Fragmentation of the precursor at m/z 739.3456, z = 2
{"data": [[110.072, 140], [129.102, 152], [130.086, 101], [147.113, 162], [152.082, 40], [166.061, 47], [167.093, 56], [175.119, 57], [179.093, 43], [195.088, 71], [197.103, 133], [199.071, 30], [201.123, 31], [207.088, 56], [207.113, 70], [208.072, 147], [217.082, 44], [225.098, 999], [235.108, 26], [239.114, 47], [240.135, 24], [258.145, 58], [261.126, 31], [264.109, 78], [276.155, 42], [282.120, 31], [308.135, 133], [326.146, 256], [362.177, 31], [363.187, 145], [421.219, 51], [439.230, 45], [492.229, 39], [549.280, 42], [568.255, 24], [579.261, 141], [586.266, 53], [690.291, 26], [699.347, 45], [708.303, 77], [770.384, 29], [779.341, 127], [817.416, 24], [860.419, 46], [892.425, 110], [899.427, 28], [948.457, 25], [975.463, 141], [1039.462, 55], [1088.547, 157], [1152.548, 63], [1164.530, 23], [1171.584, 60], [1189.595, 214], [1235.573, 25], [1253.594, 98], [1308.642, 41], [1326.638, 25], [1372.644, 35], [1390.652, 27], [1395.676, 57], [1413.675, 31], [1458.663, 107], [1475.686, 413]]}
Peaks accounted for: 147.11 is y1 +K, 276.16 is y2 +E, 363.19 is y3 +S, 492.23 is y4 +E, 579.26 is y5 +S, 708.30 is y6 +E, 779.34 is y7 +A, 892.43 is y8 +L, 1039.46 is y9 +M(+15.99), 1152.55 is y10 +L, 1253.59 is y11 +T, 1390.65 is y12 +H, 225.10 is b2 +SH, 326.15 is b3 +T, 439.23 is b4 +L, 586.27 is b5 +M(+15.99), 699.35 is b6 +L, 770.38 is b7 +A, 899.43 is b8 +E, 129.10 is y1-H2O, 130.09 is y1-NH3, 258.15 is y2-H2O, 690.29 is y6-H2O, 975.46 is y9-CH4SO, 1088.55 is y10-CH4SO, 1189.60 is y11-CH4SO, 1235.57 is y11-H2O, 1372.64 is y12-H2O, 207.09 is b2-H2O, 308.14 is b3-H2O, 421.22 is b4-H2O, 568.26 is b5-H2O, 197.10 is a2, 199.07 is ES-H2O internal, 217.08 is ES internal, 239.11 is HT internal, 261.13 is LM(+15.99) internal, 362.18 is TLM(+15.99) internal, 110.07 is immonium H
ID: SHTLM(+15.99)LAESESEK, very high
Theoretical neutral mass: 1476.6766 Da; Precursor mass error: +0.0 ppm; Explained intensity: 72%; Backbone bonds with an ion: 12 of 12; Observed mass: 1476.677 Da; Order taken from the database: none

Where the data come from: Organisms in this study: Spodoptera frugiperda and Trichoplusia ni. The sample: strain: Sf21; material: cells; extract: tryptic peptides, high pH reversed-phase prefractionated; method: MaxQuant Andromeda peak list, HCD FTMS. Digestion: trypsin. Peaks come from MaxQuant's processed lists, in which most multiply charged fragments are given as 1+.